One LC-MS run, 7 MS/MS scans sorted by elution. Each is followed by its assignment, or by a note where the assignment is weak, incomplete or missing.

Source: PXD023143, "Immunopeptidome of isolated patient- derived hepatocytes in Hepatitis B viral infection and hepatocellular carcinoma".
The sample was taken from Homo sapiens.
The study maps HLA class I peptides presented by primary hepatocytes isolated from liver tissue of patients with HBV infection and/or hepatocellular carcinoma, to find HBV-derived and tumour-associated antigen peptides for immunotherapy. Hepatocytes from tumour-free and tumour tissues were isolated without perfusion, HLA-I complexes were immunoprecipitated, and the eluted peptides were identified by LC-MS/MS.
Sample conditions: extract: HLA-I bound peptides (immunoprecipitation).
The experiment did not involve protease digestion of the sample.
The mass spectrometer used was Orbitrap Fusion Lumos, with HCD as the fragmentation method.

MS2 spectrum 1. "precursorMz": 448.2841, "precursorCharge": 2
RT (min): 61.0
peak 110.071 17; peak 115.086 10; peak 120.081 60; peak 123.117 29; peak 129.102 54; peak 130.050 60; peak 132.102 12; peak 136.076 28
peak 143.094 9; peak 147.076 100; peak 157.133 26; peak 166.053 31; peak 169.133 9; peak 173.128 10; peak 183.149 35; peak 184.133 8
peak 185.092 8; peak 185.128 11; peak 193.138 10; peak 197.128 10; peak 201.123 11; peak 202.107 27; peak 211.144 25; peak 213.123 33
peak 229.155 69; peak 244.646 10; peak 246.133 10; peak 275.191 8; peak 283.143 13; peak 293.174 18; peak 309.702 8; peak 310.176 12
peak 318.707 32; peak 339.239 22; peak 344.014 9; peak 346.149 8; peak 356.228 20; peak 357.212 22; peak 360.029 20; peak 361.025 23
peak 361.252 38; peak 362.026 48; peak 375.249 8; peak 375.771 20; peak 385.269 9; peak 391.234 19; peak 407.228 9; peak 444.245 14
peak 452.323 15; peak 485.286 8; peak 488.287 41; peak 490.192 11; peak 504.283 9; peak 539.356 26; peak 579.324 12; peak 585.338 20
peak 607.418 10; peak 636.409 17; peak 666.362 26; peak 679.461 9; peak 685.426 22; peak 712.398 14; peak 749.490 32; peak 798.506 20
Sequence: PLKISPLQ 0.95
Theoretical neutral mass: 894.5539 Da; Explained intensity: 33%; Bonds covered: 7 of 7; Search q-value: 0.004
Marked peaks:
peak 110.071 17 unassigned; peak 115.086 10 unassigned; peak 120.081 60 unassigned; peak 123.117 29 unassigned; peak 129.102 54 unassigned; peak 130.050 60 y1-NH3; peak 132.102 12 unassigned; peak 136.076 28 unassigned
peak 143.094 9 unassigned; peak 147.076 100 y1; peak 157.133 26 unassigned; peak 166.053 31 unassigned; peak 169.133 9 unassigned; peak 173.128 10 unassigned; peak 183.149 35 a2; peak 184.133 8 unassigned
peak 185.092 8 unassigned; peak 185.128 11 unassigned; peak 193.138 10 unassigned; peak 197.128 10 unassigned; peak 201.123 11 unassigned; peak 202.107 27 unassigned; peak 211.144 25 b2; peak 213.123 33 unassigned
peak 229.155 69 unassigned; peak 244.646 10 unassigned; peak 246.133 10 unassigned; peak 275.191 8 unassigned; peak 283.143 13 unassigned; peak 293.174 18 unassigned; peak 309.702 8 b6-H2O^2+; peak 310.176 12 unassigned
peak 318.707 32 b6^2+; peak 339.239 22 b3; peak 344.014 9 unassigned; peak 346.149 8 unassigned; peak 356.228 20 unassigned; peak 357.212 22 y3; peak 360.029 20 unassigned; peak 361.025 23 unassigned
peak 361.252 38 unassigned; peak 362.026 48 unassigned; peak 375.249 8 b7^2+; peak 375.771 20 unassigned; peak 385.269 9 unassigned; peak 391.234 19 unassigned; peak 407.228 9 unassigned; peak 444.245 14 y4
peak 452.323 15 b4; peak 485.286 8 unassigned; peak 488.287 41 unassigned; peak 490.192 11 unassigned; peak 504.283 9 unassigned; peak 539.356 26 b5; peak 579.324 12 unassigned; peak 585.338 20 unassigned
peak 607.418 10 unassigned; peak 636.409 17 b6; peak 666.362 26 unassigned; peak 679.461 9 unassigned; peak 685.426 22 y6; peak 712.398 14 unassigned; peak 749.490 32 b7; peak 798.506 20 y7

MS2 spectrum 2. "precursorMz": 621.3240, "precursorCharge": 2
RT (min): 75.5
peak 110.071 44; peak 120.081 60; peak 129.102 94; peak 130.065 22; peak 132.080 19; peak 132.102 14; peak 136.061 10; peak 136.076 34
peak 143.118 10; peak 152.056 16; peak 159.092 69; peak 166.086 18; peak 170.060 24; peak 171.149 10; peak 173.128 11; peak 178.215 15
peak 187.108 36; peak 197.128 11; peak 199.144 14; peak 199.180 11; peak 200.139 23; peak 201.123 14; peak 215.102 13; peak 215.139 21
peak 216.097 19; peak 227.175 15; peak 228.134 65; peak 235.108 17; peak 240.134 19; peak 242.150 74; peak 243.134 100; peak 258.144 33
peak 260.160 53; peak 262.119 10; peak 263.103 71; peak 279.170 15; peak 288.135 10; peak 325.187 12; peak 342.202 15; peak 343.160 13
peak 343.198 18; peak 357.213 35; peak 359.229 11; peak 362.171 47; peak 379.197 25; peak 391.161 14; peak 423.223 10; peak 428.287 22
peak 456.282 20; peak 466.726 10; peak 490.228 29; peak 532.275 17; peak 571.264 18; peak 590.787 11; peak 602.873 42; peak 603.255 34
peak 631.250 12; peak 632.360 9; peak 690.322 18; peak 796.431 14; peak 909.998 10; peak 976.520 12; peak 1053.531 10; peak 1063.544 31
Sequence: KFLYSDEVQI 0.70
Marked peaks:
peak 110.071 44 unassigned; peak 120.081 60 imm. F; peak 129.102 94 unassigned; peak 130.065 22 unassigned; peak 132.080 19 unassigned; peak 132.102 14 y1; peak 136.061 10 unassigned; peak 136.076 34 imm. Y
peak 143.118 10 unassigned; peak 152.056 16 unassigned; peak 159.092 69 unassigned; peak 166.086 18 unassigned; peak 170.060 24 unassigned; peak 171.149 10 unassigned; peak 173.128 11 unassigned; peak 178.215 15 unassigned
peak 187.108 36 unassigned; peak 197.128 11 unassigned; peak 199.144 14 unassigned; peak 199.180 11 unassigned; peak 200.139 23 unassigned; peak 201.123 14 unassigned; peak 215.102 13 unassigned; peak 215.139 21 unassigned
peak 216.097 19 unassigned; peak 227.175 15 unassigned; peak 228.134 65 unassigned; peak 235.108 17 unassigned; peak 240.134 19 unassigned; peak 242.150 74 y2-H2O; peak 243.134 100 y2-NH3; peak 258.144 33 unassigned
peak 260.160 53 y2; peak 262.119 10 unassigned; peak 263.103 71 unassigned; peak 279.170 15 unassigned; peak 288.135 10 unassigned; peak 325.187 12 unassigned; peak 342.202 15 y3-NH3; peak 343.160 13 unassigned
peak 343.198 18 unassigned; peak 357.213 35 unassigned; peak 359.229 11 y3; peak 362.171 47 unassigned; peak 379.197 25 unassigned; peak 391.161 14 unassigned; peak 423.223 10 unassigned; peak 428.287 22 unassigned
peak 456.282 20 unassigned; peak 466.726 10 unassigned; peak 490.228 29 unassigned; peak 532.275 17 unassigned; peak 571.264 18 unassigned; peak 590.787 11 unassigned; peak 602.873 42 unassigned; peak 603.255 34 unassigned
peak 631.250 12 unassigned; peak 632.360 9 unassigned; peak 690.322 18 y6; peak 796.431 14 unassigned; peak 909.998 10 unassigned; peak 976.520 12 unassigned; peak 1053.531 10 unassigned; peak 1063.544 31 unassigned

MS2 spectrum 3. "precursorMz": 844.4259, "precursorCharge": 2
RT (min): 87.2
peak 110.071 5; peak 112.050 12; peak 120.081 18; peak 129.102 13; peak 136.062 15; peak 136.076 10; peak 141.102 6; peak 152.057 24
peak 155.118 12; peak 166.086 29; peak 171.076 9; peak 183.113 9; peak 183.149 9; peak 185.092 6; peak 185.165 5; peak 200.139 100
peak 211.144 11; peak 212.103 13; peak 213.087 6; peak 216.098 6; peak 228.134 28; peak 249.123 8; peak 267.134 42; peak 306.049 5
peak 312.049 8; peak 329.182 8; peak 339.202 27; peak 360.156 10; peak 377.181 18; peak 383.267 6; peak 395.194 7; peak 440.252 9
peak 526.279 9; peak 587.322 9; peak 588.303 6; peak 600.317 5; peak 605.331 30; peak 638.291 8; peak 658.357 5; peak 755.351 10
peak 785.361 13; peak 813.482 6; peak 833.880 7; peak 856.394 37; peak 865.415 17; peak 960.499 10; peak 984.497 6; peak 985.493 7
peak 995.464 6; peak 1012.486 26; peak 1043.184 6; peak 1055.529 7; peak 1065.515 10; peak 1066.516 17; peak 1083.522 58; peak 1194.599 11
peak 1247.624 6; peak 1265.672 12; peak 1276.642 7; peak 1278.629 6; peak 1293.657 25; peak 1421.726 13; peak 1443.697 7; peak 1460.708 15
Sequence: HGDIISGYIHVTQTF 0.60 / KLM[Oxidation]EFNLGTDKQTF 0.05
Marked peaks, taking the likeliest candidate:
peak 110.071 5 imm. H; peak 112.050 12 unassigned; peak 120.081 18 imm. F; peak 129.102 13 unassigned; peak 136.062 15 unassigned; peak 136.076 10 imm. Y; peak 141.102 6 unassigned; peak 152.057 24 unassigned
peak 155.118 12 unassigned; peak 166.086 29 y1; peak 171.076 9 unassigned; peak 183.113 9 unassigned; peak 183.149 9 unassigned; peak 185.092 6 unassigned; peak 185.165 5 unassigned; peak 200.139 100 unassigned
peak 211.144 11 unassigned; peak 212.103 13 unassigned; peak 213.087 6 unassigned; peak 216.098 6 unassigned; peak 228.134 28 unassigned; peak 249.123 8 y2-H2O; peak 267.134 42 y2; peak 306.049 5 unassigned
peak 312.049 8 unassigned; peak 329.182 8 int(VTQ); peak 339.202 27 unassigned; peak 360.156 10 unassigned; peak 377.181 18 y3-H2O; peak 383.267 6 unassigned; peak 395.194 7 y3; peak 440.252 9 unassigned
peak 526.279 9 unassigned; peak 587.322 9 unassigned; peak 588.303 6 unassigned; peak 600.317 5 unassigned; peak 605.331 30 unassigned; peak 638.291 8 unassigned; peak 658.357 5 unassigned; peak 755.351 10 unassigned
peak 785.361 13 unassigned; peak 813.482 6 unassigned; peak 833.880 7 unassigned; peak 856.394 37 unassigned; peak 865.415 17 unassigned; peak 960.499 10 unassigned; peak 984.497 6 unassigned; peak 985.493 7 unassigned
peak 995.464 6 unassigned; peak 1012.486 26 unassigned; peak 1043.184 6 unassigned; peak 1055.529 7 unassigned; peak 1065.515 10 y9; peak 1066.516 17 unassigned; peak 1083.522 58 unassigned; peak 1194.599 11 unassigned
peak 1247.624 6 y11-H2O; peak 1265.672 12 y11; peak 1276.642 7 unassigned; peak 1278.629 6 unassigned; peak 1293.657 25 b12; peak 1421.726 13 b13; peak 1443.697 7 unassigned; peak 1460.708 15 unassigned

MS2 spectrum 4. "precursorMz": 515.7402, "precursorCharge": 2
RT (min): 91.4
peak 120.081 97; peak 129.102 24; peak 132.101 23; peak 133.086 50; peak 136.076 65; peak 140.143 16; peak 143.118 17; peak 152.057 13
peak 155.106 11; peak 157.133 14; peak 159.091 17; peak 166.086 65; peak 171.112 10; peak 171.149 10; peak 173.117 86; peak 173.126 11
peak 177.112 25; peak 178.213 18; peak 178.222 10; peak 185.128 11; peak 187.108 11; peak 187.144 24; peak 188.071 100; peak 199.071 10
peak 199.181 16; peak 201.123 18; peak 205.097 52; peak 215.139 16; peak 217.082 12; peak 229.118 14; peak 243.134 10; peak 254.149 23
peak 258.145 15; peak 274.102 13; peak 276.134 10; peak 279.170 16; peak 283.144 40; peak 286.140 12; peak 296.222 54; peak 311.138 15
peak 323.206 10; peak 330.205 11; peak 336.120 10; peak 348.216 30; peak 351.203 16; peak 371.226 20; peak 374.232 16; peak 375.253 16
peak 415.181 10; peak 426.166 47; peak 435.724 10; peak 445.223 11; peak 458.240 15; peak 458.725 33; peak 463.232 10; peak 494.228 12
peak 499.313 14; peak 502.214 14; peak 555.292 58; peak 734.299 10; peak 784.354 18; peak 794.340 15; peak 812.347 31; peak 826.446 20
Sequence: LDGSELSYF 0.40
Marked peaks:
peak 120.081 97 imm. F; peak 129.102 24 unassigned; peak 132.101 23 unassigned; peak 133.086 50 unassigned; peak 136.076 65 imm. Y; peak 140.143 16 unassigned; peak 143.118 17 unassigned; peak 152.057 13 unassigned
peak 155.106 11 unassigned; peak 157.133 14 unassigned; peak 159.091 17 unassigned; peak 166.086 65 y1; peak 171.112 10 unassigned; peak 171.149 10 unassigned; peak 173.117 86 unassigned; peak 173.126 11 unassigned
peak 177.112 25 unassigned; peak 178.213 18 unassigned; peak 178.222 10 unassigned; peak 185.128 11 unassigned; peak 187.108 11 unassigned; peak 187.144 24 unassigned; peak 188.071 100 unassigned; peak 199.071 10 unassigned
peak 199.181 16 unassigned; peak 201.123 18 a2; peak 205.097 52 unassigned; peak 215.139 16 unassigned; peak 217.082 12 unassigned; peak 229.118 14 b2; peak 243.134 10 unassigned; peak 254.149 23 unassigned
peak 258.145 15 a3; peak 274.102 13 int(GSE); peak 276.134 10 unassigned; peak 279.170 16 unassigned; peak 283.144 40 unassigned; peak 286.140 12 b3; peak 296.222 54 unassigned; peak 311.138 15 y2-H2O
peak 323.206 10 unassigned; peak 330.205 11 unassigned; peak 336.120 10 unassigned; peak 348.216 30 unassigned; peak 351.203 16 unassigned; peak 371.226 20 unassigned; peak 374.232 16 unassigned; peak 375.253 16 unassigned
peak 415.181 10 unassigned; peak 426.166 47 unassigned; peak 435.724 10 unassigned; peak 445.223 11 unassigned; peak 458.240 15 unassigned; peak 458.725 33 unassigned; peak 463.232 10 unassigned; peak 494.228 12 unassigned
peak 499.313 14 unassigned; peak 502.214 14 b5; peak 555.292 58 unassigned; peak 734.299 10 unassigned; peak 784.354 18 y7-H2O; peak 794.340 15 unassigned; peak 812.347 31 unassigned; peak 826.446 20 unassigned

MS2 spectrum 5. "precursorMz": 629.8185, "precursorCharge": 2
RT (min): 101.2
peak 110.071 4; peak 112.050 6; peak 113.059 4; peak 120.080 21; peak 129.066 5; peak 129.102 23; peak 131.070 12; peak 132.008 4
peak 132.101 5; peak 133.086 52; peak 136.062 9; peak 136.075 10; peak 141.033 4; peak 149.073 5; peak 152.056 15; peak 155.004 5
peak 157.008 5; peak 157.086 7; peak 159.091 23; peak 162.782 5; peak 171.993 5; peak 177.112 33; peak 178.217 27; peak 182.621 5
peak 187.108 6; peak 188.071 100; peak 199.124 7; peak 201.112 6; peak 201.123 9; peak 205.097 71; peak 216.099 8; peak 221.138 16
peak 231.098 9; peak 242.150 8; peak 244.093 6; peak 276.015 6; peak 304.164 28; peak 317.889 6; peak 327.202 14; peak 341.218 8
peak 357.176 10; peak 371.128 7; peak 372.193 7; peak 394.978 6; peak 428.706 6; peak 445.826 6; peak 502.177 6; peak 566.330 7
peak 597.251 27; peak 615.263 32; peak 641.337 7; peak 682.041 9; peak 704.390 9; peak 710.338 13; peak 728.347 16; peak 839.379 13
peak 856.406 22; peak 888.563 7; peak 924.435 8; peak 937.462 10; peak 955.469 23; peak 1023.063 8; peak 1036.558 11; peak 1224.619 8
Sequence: EEENLLQVVW 0.98
Theoretical neutral mass: 1257.6241 Da; Explained intensity: 37%; Bonds covered: 6 of 9; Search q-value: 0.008
Marked peaks:
peak 110.071 4 unassigned; peak 112.050 6 unassigned; peak 113.059 4 unassigned; peak 120.080 21 unassigned; peak 129.066 5 unassigned; peak 129.102 23 unassigned; peak 131.070 12 unassigned; peak 132.008 4 unassigned
peak 132.101 5 unassigned; peak 133.086 52 unassigned; peak 136.062 9 unassigned; peak 136.075 10 unassigned; peak 141.033 4 unassigned; peak 149.073 5 unassigned; peak 152.056 15 unassigned; peak 155.004 5 unassigned
peak 157.008 5 unassigned; peak 157.086 7 unassigned; peak 159.091 23 imm. W; peak 162.782 5 unassigned; peak 171.993 5 unassigned; peak 177.112 33 unassigned; peak 178.217 27 unassigned; peak 182.621 5 unassigned
peak 187.108 6 unassigned; peak 188.071 100 unassigned; peak 199.124 7 unassigned; peak 201.112 6 unassigned; peak 201.123 9 unassigned; peak 205.097 71 y1; peak 216.099 8 unassigned; peak 221.138 16 unassigned
peak 231.098 9 a2; peak 242.150 8 unassigned; peak 244.093 6 unassigned; peak 276.015 6 unassigned; peak 304.164 28 y2; peak 317.889 6 unassigned; peak 327.202 14 int(QVV); peak 341.218 8 int(NLL)
peak 357.176 10 int(ENL); peak 371.128 7 unassigned; peak 372.193 7 unassigned; peak 394.978 6 unassigned; peak 428.706 6 unassigned; peak 445.826 6 unassigned; peak 502.177 6 b4; peak 566.330 7 unassigned
peak 597.251 27 b5-H2O; peak 615.263 32 b5; peak 641.337 7 unassigned; peak 682.041 9 unassigned; peak 704.390 9 unassigned; peak 710.338 13 b6-H2O; peak 728.347 16 b6; peak 839.379 13 b7-NH3
peak 856.406 22 b7; peak 888.563 7 unassigned; peak 924.435 8 unassigned; peak 937.462 10 b8-H2O; peak 955.469 23 b8; peak 1023.063 8 unassigned; peak 1036.558 11 unassigned; peak 1224.619 8 unassigned

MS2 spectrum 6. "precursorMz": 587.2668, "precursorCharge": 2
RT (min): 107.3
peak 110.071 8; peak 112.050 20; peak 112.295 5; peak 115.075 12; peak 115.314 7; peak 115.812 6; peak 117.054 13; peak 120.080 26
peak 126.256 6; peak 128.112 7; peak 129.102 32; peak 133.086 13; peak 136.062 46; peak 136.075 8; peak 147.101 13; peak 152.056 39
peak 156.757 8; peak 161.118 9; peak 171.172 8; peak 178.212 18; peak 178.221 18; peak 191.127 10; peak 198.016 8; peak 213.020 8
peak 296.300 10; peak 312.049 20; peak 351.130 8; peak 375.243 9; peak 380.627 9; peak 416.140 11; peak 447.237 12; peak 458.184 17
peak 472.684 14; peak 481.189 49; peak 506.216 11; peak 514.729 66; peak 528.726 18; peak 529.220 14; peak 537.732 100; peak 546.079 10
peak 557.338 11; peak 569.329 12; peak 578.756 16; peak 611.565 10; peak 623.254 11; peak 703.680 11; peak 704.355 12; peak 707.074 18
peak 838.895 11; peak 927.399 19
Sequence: not identified

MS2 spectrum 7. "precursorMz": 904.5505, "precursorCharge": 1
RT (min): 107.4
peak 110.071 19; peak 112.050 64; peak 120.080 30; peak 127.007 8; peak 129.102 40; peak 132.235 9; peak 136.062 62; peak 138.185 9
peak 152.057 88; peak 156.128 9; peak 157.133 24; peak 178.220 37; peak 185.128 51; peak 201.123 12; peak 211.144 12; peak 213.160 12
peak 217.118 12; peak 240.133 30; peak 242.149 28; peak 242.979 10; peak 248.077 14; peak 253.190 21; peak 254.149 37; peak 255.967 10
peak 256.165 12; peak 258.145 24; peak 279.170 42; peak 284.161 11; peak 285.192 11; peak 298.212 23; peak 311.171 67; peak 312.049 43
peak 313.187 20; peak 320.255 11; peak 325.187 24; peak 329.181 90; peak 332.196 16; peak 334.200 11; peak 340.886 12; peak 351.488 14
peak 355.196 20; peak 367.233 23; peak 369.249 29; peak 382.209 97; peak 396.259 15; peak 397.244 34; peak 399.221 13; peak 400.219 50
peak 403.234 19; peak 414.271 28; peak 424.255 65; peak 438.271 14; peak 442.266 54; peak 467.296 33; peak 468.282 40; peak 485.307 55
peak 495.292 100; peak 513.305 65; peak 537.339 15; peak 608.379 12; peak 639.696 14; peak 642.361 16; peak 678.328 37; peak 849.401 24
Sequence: ALGSIAIFL 0.90
Theoretical neutral mass: 903.5430 Da; Explained intensity: 41%; Bonds covered: 6 of 8; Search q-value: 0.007
Marked peaks:
peak 110.071 19 unassigned; peak 112.050 64 unassigned; peak 120.080 30 imm. F; peak 127.007 8 unassigned; peak 129.102 40 unassigned; peak 132.235 9 unassigned; peak 136.062 62 unassigned; peak 138.185 9 unassigned
peak 152.057 88 unassigned; peak 156.128 9 unassigned; peak 157.133 24 a2; peak 178.220 37 unassigned; peak 185.128 51 b2; peak 201.123 12 unassigned; peak 211.144 12 unassigned; peak 213.160 12 unassigned
peak 217.118 12 unassigned; peak 240.133 30 int(LGS-H2O); peak 242.149 28 b3; peak 242.979 10 unassigned; peak 248.077 14 unassigned; peak 253.190 21 unassigned; peak 254.149 37 unassigned; peak 255.967 10 unassigned
peak 256.165 12 unassigned; peak 258.145 24 int(LGS); peak 279.170 42 y2; peak 284.161 11 unassigned; peak 285.192 11 unassigned; peak 298.212 23 int(IAI); peak 311.171 67 b4-H2O; peak 312.049 43 unassigned
peak 313.187 20 unassigned; peak 320.255 11 unassigned; peak 325.187 24 unassigned; peak 329.181 90 b4; peak 332.196 16 int(AIF); peak 334.200 11 unassigned; peak 340.886 12 unassigned; peak 351.488 14 unassigned
peak 355.196 20 unassigned; peak 367.233 23 unassigned; peak 369.249 29 unassigned; peak 382.209 97 unassigned; peak 396.259 15 unassigned; peak 397.244 34 unassigned; peak 399.221 13 unassigned; peak 400.219 50 unassigned
peak 403.234 19 unassigned; peak 414.271 28 a5; peak 424.255 65 b5-H2O; peak 438.271 14 unassigned; peak 442.266 54 b5; peak 467.296 33 unassigned; peak 468.282 40 unassigned; peak 485.307 55 a6
peak 495.292 100 b6-H2O; peak 513.305 65 b6; peak 537.339 15 unassigned; peak 608.379 12 b7-H2O; peak 639.696 14 unassigned; peak 642.361 16 unassigned; peak 678.328 37 unassigned; peak 849.401 24 unassigned